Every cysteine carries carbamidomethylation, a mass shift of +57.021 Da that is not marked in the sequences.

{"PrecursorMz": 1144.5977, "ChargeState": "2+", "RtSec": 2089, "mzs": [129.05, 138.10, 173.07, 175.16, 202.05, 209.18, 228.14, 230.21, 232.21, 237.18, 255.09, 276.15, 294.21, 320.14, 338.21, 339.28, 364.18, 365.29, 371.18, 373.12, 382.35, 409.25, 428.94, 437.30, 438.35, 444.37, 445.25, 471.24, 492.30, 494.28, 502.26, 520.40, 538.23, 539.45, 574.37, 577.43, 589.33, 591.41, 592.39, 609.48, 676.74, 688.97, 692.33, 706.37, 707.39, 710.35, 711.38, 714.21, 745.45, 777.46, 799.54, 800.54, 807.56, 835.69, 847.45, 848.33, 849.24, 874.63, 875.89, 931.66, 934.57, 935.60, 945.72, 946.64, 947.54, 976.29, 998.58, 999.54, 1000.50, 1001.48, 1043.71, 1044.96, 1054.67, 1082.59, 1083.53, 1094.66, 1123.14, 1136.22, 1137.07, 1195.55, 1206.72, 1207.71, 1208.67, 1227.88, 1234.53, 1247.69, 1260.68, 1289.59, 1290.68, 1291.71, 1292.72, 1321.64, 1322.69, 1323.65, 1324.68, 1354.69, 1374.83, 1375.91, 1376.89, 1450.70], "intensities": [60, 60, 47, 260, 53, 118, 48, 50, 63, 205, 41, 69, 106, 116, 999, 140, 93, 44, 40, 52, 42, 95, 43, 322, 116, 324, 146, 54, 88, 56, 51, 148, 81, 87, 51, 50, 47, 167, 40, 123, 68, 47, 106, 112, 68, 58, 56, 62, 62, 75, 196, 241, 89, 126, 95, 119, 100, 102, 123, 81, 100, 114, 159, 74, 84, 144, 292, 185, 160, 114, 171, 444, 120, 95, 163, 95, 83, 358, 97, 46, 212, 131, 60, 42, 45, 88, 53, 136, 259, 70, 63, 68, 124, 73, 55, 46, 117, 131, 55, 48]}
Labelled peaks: 338.21 [b3], 1044.96 [y19 2+], 444.37 [y4], 437.30 [b4], 175.16 [y1], 1206.72 [y11], 591.41 [b6-H2O], 520.40 [b5-H2O], 976.29 [y18 2+], 1207.71 [y11 isotope], 609.48 [b6], 320.14 [b3-H2O], 438.35 [b4 isotope], 706.37 [y6], 692.33 [b7-H2O], 934.57 [y8], 409.25 [a4], 1082.59 [b10], 538.23 [b5], 1321.64 [y12], 710.35 [b7], 1450.70 [y13], 1354.69 [b13]
Best candidate: TVHVTATKEDGSKVEFDAVVR, probability 0.99
Modifications: none
Elemental formula: C99H162N28O34
Backbone bonds with an ion: 13 of 20
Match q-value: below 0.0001
Protein match: Aconitate hydratase A (acnA, A0QX20)
Precursor neutral mass: 2287.181 Da
Stretches of unproven order: T1-V2, G11-K13, V14-E15, F16-D17, A18-V20

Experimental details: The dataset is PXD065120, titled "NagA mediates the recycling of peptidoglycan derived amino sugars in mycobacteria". Sample from Mycolicibacterium smegmatis. Recorded for this sample: material: whole cells; medium: Middlebrook 7H9; time: mid-exponential phase (OD600 0.8); genotype: wild type. For digestion, trypsin was used. Measurements were performed with Orbitrap Fusion as the instrument. Low-resolution MS/MS; allow 0.5 m/z on fragment masses.